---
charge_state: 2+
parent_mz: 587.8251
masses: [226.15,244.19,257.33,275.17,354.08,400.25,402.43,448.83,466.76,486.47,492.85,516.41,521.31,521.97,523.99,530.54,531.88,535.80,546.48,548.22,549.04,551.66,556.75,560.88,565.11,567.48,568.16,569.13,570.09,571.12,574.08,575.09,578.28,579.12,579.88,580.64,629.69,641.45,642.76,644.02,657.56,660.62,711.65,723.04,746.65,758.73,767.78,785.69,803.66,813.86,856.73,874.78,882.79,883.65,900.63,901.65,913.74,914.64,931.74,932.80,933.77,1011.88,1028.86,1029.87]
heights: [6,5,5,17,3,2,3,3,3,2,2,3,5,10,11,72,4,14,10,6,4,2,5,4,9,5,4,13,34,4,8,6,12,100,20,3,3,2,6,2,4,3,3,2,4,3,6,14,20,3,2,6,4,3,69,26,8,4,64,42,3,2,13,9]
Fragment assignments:
ion	m/z
y2 +KK	275.17
y5 +GVD	546.48
y7 +SI	746.65
y8 +G	803.66
y9 +A	874.78
y10 +G	931.74
y11++ +K	530.54
b2 +DK	244.19
b6	516.41
b7 +I	629.69
b9 +GV	785.69
b10 +D	900.63
b11 +K	1028.86
y2-H2O	257.33
y9-H2O	856.73
y10-H2O	913.74
b2-H2O	226.15
prec-H2O++	579.12
b10 isotope	901.65
y10 isotope	932.80
b11 isotope	1029.87
Ranked matches: {"DKGAGSIGVDKK": "near certain, 99%"}
Elemental formula: C49H87N15O18
Precursor mass error: +0.3 ppm
Bonds covered: 10 of 11
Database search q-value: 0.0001
Measured neutral mass: 1173.636 Da
Order not fixed by the main ion series: G8-V9

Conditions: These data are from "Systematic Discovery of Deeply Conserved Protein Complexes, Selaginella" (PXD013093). The sample was sourced from Selaginella moellendorffii. Sample details: run type: fraction series; material: green tissue; extract: native protein extract, size exclusion chromatography; fraction: SEC fraction 20. Enzyme: trypsin. The mass spectrometer was Orbitrap Fusion Lumos. Fragments were measured at unit resolution, so match them within 0.5 m/z.